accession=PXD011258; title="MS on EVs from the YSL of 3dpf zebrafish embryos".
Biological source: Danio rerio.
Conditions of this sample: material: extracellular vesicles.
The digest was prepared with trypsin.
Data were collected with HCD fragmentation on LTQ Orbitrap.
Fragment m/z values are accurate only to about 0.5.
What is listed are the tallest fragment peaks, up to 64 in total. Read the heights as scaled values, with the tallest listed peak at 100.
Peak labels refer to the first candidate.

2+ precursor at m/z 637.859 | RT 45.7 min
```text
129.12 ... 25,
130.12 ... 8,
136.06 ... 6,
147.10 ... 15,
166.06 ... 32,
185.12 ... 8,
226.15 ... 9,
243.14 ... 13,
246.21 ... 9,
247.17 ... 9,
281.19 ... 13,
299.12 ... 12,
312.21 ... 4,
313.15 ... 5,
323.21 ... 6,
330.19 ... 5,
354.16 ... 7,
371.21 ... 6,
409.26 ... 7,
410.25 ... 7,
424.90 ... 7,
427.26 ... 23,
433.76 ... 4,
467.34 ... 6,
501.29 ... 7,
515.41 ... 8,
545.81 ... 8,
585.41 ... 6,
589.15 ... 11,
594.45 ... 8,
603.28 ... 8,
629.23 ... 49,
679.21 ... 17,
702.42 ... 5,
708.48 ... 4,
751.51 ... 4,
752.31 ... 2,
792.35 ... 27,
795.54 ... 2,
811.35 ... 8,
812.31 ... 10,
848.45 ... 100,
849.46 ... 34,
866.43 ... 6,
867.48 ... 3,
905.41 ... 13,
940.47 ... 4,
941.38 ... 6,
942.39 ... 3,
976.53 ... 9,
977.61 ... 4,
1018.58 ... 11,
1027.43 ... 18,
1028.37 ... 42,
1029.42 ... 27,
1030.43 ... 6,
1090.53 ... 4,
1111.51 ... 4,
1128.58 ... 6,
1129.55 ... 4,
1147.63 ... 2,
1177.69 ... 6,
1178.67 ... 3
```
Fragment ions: 129.12: y1-H2O, 136.06: immonium Y, 147.10: y1, 185.12: b2, 246.21: y2, 281.19: b3-H2O, 299.12: b3, 410.25: b4-NH3, 427.26: b4, 545.81: y10++, 629.23: parent-H2O++, 708.48: b7, 751.51: y7, 795.54: b8, 848.45: y8, 849.46: y8 isotope, 866.43: b9, 867.48: b9 isotope, 976.53: y9, 977.61: y9 isotope, 1090.53: y10, 1111.51: b11-NH3, 1128.58: b11, 1129.55: b11 isotope, 1177.69: y11, 1178.67: y11 isotope
Sequence: PSNKPLASAYVK
How sure: 99%
Chemical formula: C58H95N15O17 | Calculated mass: 1273.7030 Da | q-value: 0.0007 | Neutral mass: 1273.703 Da | Termini: one end was not made by the enzyme | Residues the ladder does not order: L6-A7